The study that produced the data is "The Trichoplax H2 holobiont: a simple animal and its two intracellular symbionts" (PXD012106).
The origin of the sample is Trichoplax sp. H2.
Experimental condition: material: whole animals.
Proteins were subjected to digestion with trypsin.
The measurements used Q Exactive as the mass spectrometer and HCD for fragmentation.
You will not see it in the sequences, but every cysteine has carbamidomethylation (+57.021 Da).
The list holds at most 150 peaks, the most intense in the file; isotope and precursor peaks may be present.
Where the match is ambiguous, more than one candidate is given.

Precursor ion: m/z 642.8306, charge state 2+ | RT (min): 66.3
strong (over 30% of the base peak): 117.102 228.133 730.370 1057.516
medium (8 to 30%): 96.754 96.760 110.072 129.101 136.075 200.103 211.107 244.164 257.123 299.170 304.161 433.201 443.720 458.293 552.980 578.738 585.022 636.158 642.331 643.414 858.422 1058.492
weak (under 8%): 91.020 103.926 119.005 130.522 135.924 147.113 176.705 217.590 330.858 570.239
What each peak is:
m/z 304.161: y2
m/z 433.201: y3
m/z 730.370: y6
m/z 858.422: y7
m/z 1057.516: y9
m/z 228.133: b2
m/z 299.170: b3
m/z 211.107: b2-NH3
m/z 200.103: QA internal
m/z 257.123: QQ internal
Likeliest peptide: VQAQQPSIEER (prob. 99%)
Modifications: none
Chemical formula: C53H89N17O20
Monoisotopic mass: 1283.6470 Da
Source protein: PX domain-containing protein (TRIADDRAFT_52399, B3RI99)
Residues: 357-367
Observed mass: 1283.647 Da
Residues the ladder does not order: V1-Q2, P6-I8, E10-R11